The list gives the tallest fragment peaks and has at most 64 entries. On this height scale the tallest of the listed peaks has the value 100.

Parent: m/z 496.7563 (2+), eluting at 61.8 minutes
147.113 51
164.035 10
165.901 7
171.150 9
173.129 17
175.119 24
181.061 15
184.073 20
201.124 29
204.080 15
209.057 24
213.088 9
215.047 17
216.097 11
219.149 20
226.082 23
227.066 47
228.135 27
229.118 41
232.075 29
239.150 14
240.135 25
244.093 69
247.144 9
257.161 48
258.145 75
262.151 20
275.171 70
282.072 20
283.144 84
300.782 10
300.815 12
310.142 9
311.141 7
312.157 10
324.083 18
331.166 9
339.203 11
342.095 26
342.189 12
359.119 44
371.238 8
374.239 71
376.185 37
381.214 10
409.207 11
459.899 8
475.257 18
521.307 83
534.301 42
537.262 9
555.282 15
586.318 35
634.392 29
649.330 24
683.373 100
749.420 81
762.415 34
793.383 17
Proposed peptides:
#1 DQDIFVQK, probability 0.99
Chemical formula: C44H69N11O15; Monoisotopic mass: 991.4975 Da; Explained intensity: 54%; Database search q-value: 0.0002; Neutral mass: 991.498 Da; Order not fixed by the main ion series: D1-Q2
Fragment annotation:
147.113,y1+
201.124,int. DI-CO
216.097,a2+
219.149,int. FV-CO
226.082,b2-H2O+
227.066,b2-NH3+
228.135,int. VQ
229.118,int. DI
244.093,b2+
247.144,int. FV
257.161,y2-H2O+
258.145,y2-NH3+
275.171,y2+
342.095,b3-NH3+
359.119,b3+
374.239,y3+
376.185,int. DIF
475.257,int. DIFV
521.307,y4+
634.392,y5+
749.420,y6+

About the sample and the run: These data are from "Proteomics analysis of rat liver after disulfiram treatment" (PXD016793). The origin of the sample is Rattus norvegicus. Experimental condition: strain: Sprague-Dawley; material: liver; treatment: none (standard diet alone); dose: 0 mg/kg body weight; medium: standard diet; time: 12 weeks. Digested with trypsin. The instrument in this experiment was Q Exactive; ions were fragmented by HCD.